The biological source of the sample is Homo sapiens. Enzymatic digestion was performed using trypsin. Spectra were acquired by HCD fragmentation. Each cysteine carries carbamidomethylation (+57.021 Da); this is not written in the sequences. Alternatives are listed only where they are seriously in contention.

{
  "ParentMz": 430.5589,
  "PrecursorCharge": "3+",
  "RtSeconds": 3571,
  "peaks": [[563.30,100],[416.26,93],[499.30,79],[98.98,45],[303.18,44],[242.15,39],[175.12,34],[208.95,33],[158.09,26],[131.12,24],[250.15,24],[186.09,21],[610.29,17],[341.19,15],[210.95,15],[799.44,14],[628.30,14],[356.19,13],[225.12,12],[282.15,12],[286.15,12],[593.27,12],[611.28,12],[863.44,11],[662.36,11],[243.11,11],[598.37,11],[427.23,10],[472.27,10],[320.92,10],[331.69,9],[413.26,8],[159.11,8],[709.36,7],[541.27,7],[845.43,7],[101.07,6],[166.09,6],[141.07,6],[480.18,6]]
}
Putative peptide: IQNAGGSVM[Oxidation]IQR - 99%
Modifications: oxidation on M9
Share of listed intensity explained: 77%
Fragment assignments:
m/z 101.07: Q immonium
m/z 158.09: y1-NH3
m/z 175.12: y1
m/z 186.09: int(NA)
m/z 225.12: b2-NH3
m/z 242.15: b2
m/z 243.11: int(QN)
m/z 250.15: y4-CH4SO++
m/z 282.15: y4++
m/z 286.15: y2-NH3
m/z 303.18: y2
m/z 331.69: y5++
m/z 356.19: b3
m/z 416.26: y3
m/z 427.23: b4
m/z 499.30: y4-CH4SO
m/z 541.27: b6
m/z 563.30: y4
m/z 598.37: y5-CH4SO
m/z 610.29: b7-H2O
m/z 611.28: b7-NH3
m/z 628.30: b7
m/z 662.36: y5
m/z 709.36: b8-H2O
m/z 799.44: y8-CH4SO
m/z 845.43: y8-H2O
m/z 863.44: y8